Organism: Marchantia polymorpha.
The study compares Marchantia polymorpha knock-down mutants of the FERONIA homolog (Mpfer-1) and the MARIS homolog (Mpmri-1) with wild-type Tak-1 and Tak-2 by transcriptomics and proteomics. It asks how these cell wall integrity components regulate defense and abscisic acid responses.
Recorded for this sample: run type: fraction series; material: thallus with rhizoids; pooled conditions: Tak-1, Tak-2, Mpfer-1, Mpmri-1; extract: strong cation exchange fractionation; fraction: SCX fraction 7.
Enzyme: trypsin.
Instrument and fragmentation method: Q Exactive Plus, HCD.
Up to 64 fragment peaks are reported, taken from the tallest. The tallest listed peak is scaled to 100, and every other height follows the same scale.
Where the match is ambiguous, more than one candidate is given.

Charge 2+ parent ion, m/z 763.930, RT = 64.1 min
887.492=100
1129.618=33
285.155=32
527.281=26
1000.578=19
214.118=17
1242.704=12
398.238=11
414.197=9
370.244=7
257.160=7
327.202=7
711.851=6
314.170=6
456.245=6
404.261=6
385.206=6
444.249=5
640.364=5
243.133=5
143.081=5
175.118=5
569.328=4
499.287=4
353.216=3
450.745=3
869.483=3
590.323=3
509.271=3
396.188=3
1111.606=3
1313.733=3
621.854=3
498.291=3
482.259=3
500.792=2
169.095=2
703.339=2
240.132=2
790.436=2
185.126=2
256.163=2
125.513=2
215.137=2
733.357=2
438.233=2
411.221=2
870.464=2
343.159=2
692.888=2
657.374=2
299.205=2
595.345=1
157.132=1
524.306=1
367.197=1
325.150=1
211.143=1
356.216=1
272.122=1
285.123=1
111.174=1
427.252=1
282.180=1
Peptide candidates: {"AAAAIEIPTVADTKR": "99%"}
Chemical formula: C66H115N19O22 | Explained intensity: 84% | Measured neutral mass: 1525.845 Da | Specificity: one end was not made by the enzyme | Residues the ladder does not order: T9-V10, A11-D12, T13-K14
Assigned peaks: [(175.118, "y1"), (404.261, "y3"), (590.323, "y5"), (790.436, "y7"), (887.492, "y8"), (444.249, "y8 2+"), (1000.578, "y9"), (500.792, "y9 2+"), (1129.618, "y10"), (1242.704, "y11"), (621.854, "y11 2+"), (1313.733, "y12"), (657.374, "y12 2+"), (692.888, "y13 2+"), (143.081, "b2"), (214.118, "b3"), (285.155, "b4"), (398.238, "b5"), (527.281, "b6"), (640.364, "b7"), (869.483, "y8-H2O"), (870.464, "y8-NH3"), (1111.606, "y10-H2O"), (509.271, "b6-H2O"), (257.160, "a4"), (370.244, "a5"), (499.287, "a6"), (157.132, "AI-CO internal"), (185.126, "AI internal"), (211.143, "IP internal"), (215.137, "IE-CO internal"), (243.133, "IE internal"), (256.163, "AAI internal"), (314.170, "AIE internal"), (327.202, "AAAI internal"), (356.216, "IEI internal"), (385.206, "AAIE internal"), (427.252, "AIEI internal")]